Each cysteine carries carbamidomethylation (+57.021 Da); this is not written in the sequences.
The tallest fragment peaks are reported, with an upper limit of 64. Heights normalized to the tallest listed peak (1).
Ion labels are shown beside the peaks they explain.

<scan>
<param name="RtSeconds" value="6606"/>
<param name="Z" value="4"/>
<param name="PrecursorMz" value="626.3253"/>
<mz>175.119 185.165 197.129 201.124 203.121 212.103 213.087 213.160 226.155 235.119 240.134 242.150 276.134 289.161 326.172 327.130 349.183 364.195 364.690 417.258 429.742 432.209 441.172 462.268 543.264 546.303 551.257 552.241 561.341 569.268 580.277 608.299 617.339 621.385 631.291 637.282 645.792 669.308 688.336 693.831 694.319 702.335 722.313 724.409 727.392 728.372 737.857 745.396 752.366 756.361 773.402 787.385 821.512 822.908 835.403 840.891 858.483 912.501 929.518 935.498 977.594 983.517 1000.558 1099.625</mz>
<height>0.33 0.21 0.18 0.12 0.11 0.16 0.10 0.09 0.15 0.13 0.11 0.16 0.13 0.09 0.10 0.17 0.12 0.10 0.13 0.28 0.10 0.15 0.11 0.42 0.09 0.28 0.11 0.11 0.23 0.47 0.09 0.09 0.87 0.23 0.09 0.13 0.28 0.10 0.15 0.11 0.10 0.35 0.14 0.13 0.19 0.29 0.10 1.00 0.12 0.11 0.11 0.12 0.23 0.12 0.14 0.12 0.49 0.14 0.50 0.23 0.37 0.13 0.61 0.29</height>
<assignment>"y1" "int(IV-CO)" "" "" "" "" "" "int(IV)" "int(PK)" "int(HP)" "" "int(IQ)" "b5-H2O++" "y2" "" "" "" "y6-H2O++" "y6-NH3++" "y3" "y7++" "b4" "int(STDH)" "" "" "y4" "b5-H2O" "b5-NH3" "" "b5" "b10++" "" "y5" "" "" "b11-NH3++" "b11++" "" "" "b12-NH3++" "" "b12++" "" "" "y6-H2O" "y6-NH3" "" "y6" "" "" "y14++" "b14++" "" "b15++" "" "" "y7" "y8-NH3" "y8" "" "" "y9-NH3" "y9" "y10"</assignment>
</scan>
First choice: KSTDHPKYSDMIVAAIQAEKNR (confidence 99%)
PTMs: none
Molecular formula: C107H176N32O35S
Matched intensity: 67%
Source protein: Histone H1.0 (H1-0, P07305)
Protein's organism: Homo sapiens
Residues the ladder does not order: K1-D4, P6-Y8, S9-D10

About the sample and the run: The sample under study is from Homo sapiens. Recorded for this sample: material: colon mucosa biopsy (sigmoid); clinical group: ulcerative colitis (non-inflamed tissue); method: nanoLC C18, Q Exactive Plus, positive DDA, label-free. Digest: trypsin. Fragmentation: HCD.